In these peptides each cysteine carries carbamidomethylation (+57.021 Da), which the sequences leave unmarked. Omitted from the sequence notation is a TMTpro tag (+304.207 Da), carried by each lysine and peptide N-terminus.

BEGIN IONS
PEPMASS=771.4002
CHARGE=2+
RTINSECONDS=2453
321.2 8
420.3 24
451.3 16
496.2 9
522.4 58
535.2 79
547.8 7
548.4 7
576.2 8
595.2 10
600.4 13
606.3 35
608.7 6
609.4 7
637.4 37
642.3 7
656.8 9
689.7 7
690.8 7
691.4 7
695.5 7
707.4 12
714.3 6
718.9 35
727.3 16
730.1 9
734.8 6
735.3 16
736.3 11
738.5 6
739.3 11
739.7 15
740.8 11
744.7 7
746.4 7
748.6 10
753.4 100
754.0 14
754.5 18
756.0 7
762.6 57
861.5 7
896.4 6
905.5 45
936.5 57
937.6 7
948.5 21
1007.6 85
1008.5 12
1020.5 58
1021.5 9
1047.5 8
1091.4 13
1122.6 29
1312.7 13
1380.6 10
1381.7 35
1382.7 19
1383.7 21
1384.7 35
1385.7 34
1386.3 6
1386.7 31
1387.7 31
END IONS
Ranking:
1. DDAPSDDAK 99%
Precursor mass error: -0.5 ppm | Intensity explained: 48% | Bonds covered: 6 of 8 | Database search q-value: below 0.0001 | Source protein: Membrane protein insertase YidC (KY5_4060c, A0A291QBY2) | Taxon: Streptomyces formicae | Observed mass: 1540.786 Da | Order not shown by the fragments: P4-D6
Assignments: 420.3: b1+, 451.3: y1+, 522.4: y2+, 535.2: b2+, 606.3: b3+, 637.4: y3+, 735.3: y4-NH3+, 762.6: prec-H2O++, 905.5: b6+, 936.5: y6+, 937.6: y6+ isotope, 1007.6: y7+, 1008.5: y7+ isotope, 1020.5: b7+, 1021.5: b7+ isotope, 1091.4: b8+, 1122.6: y8+

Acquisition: The sample material stems from Streptomyces formicae. Experimental condition: material: whole-cell biomass; medium: SFM agar; time: 5 days growth. Protease for the digest: trypsin. Precursors were fragmented using CID; instrument: Orbitrap Eclipse. Fragment tolerance: 0.5 m/z.